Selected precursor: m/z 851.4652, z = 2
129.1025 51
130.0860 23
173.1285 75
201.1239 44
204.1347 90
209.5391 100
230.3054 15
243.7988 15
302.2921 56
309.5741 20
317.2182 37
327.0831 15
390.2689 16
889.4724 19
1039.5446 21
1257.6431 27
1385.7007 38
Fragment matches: 129.1025 is y1-H2O, 130.0860 is y1-NH3, 173.1285 is a2, 201.1239 is b2, 204.1347 is y2, 317.2182 is y3, 889.4724 is y8, 1039.5446 is b9, 1257.6431 is b11, 1385.7007 is b12
Candidates, best first:
1. SIVDELRPEFAQLGK, 90%
Modified residues: none | Formula: C76H124N20O24 | Theoretical neutral mass: 1700.9097 Da | Matched intensity: 64% | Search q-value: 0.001 | Neutral mass: 1700.916 Da | Order taken from the database: S1-I2, V3-R7, P8-E9, F10-A11, G14-K15

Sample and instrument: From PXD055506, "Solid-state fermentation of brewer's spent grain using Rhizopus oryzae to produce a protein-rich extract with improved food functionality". The study's record names Hordeum vulgare and Rhizopus arrhizus. The sample: treatment: solid-state fermentation with Rhizopus oryzae; material: brewer's spent grain. For digestion, trypsin was used. Instrument = Q Exactive HF; fragmentation = HCD.